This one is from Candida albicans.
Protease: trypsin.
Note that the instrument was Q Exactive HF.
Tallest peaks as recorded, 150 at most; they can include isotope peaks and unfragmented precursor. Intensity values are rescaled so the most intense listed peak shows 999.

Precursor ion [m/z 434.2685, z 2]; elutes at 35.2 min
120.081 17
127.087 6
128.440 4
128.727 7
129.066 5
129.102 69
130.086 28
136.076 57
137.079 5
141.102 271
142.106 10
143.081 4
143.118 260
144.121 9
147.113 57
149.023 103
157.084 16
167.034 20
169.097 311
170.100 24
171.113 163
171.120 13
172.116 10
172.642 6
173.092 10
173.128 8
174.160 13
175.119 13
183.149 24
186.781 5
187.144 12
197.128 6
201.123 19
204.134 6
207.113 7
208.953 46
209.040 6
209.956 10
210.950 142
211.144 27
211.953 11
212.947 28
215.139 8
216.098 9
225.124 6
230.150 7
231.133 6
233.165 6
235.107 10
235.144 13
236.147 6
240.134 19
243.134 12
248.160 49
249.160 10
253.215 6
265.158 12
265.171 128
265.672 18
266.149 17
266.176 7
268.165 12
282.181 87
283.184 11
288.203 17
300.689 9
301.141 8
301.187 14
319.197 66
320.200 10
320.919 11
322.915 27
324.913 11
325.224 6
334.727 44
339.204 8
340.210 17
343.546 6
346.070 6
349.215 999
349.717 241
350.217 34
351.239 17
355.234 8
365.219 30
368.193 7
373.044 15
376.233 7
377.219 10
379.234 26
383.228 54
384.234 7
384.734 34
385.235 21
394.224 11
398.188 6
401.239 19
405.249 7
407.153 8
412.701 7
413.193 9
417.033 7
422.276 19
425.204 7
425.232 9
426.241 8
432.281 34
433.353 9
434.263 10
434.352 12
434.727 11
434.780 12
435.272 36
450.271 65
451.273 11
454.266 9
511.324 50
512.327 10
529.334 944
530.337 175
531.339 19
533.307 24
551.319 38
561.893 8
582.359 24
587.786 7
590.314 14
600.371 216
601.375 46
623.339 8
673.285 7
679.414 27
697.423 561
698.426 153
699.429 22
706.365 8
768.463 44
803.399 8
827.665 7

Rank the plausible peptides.
VAPAPLATK, probability 99%

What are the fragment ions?
129.102: y1-H2O+, 130.086: y1-NH3+, 141.102: internal-AP-CO, 142.106: internal-AP-CO isotope, 143.118: a2+, 144.121: a2+ isotope, 147.113: y1+, 169.097: internal-AP, 170.100: internal-AP isotope, 171.113: b2+, 172.116: b2+ isotope, 173.092: internal-AT, 183.149: internal-PL-CO, 211.144: internal-PL, 230.150: y2-H2O+, 231.133: y2-NH3+, 240.134: internal-APA, 248.160: y2+, 265.171: y5++, 265.672: y5++ isotope, 266.149: internal-PAP, 266.176: y5++ 2nd isotope, 268.165: b3+, 282.181: internal-APL, 283.184: internal-APL isotope, 300.689: y6++, 301.187: y3-H2O+, 319.197: y3+, 320.200: y3+ isotope, 339.204: b4+, 340.210: y7-H2O++, 349.215: y7++, 349.717: y7++ isotope, 350.217: y7++ 2nd isotope, 379.234: internal-PAPL, 383.228: internal-PLAT, 384.234: internal-PLAT isotope, 384.734: y8++, 385.235: y8++ isotope, 432.281: y4+, 450.271: internal-PAPLA, 451.273: internal-PAPLA isotope, 511.324: y5-H2O+, 512.327: y5-H2O+ isotope, 529.334: y5+, 530.337: y5+ isotope, 531.339: y5+ 2nd isotope, 551.319: internal-PAPLAT, 582.359: y6-H2O+, 600.371: y6+, 601.375: y6+ isotope, 679.414: y7-H2O+, 697.423: y7+, 698.426: y7+ isotope, 699.429: y7+ 2nd isotope, 768.463: y8+

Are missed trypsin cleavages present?
No missed cleavages.